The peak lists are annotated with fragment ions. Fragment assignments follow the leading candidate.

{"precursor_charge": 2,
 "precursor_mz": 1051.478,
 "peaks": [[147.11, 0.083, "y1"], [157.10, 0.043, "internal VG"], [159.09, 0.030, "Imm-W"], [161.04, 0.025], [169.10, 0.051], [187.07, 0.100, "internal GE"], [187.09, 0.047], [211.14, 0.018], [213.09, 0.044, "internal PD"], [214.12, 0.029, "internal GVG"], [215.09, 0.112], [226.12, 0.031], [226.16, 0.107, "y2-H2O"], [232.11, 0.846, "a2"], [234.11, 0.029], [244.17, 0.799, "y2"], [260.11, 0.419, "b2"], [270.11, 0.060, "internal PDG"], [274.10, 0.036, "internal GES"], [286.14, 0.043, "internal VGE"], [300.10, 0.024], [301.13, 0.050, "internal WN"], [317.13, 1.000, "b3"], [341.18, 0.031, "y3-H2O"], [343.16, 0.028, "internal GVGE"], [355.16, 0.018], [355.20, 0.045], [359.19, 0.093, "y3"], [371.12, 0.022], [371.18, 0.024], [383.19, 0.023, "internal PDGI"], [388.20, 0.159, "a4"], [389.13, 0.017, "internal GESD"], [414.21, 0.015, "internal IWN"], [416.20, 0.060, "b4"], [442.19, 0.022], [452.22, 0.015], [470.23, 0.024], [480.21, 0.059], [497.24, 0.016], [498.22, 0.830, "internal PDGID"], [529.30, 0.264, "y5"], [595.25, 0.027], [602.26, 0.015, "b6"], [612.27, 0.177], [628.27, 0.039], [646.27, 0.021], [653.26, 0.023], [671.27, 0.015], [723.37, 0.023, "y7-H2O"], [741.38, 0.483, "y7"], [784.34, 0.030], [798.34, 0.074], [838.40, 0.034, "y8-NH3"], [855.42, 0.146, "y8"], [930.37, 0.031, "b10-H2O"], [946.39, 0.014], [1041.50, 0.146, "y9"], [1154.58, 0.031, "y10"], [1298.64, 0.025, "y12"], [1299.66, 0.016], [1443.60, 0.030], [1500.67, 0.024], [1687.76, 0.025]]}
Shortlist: {"C[Carbamidomethyl]VGVGESDGSIWNPDGIDPK": 0.99}
Mods: carbamidomethylation on C1; Explained intensity: 85%; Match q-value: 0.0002; Organism: Mus musculus; Stretches of unproven order: C1-V2, G5-E6, S7-D8, G9-S10, P14-D15, G16-I17

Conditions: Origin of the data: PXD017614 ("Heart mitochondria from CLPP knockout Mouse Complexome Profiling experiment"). Source organism: Mus musculus. Sample conditions: material: heart mitochondria; extract: digitonin, BN-PAGE gel slices. Protease: trypsin. The mass spectrometer was Q Exactive. Multiply charged fragments may be listed at their singly charged m/z, since the data were charge-deconvoluted.